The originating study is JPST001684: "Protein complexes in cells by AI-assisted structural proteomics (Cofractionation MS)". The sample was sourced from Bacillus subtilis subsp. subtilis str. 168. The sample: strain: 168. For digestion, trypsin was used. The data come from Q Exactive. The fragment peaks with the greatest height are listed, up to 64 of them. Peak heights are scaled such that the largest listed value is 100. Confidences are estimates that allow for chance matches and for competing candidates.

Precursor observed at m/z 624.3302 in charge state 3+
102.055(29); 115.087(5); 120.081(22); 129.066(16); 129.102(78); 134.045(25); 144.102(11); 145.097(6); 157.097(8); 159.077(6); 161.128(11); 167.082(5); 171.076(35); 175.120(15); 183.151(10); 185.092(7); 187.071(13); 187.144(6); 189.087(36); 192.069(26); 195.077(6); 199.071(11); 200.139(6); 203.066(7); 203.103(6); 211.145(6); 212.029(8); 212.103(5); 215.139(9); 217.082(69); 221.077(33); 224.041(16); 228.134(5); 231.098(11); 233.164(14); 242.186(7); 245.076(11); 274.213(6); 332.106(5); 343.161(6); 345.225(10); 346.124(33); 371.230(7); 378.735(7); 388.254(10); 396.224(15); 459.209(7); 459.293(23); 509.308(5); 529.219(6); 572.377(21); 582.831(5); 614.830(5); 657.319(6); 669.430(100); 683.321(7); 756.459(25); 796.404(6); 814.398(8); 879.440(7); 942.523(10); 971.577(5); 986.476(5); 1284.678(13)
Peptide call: unknown
Precursor neutral mass: 1869.969 Da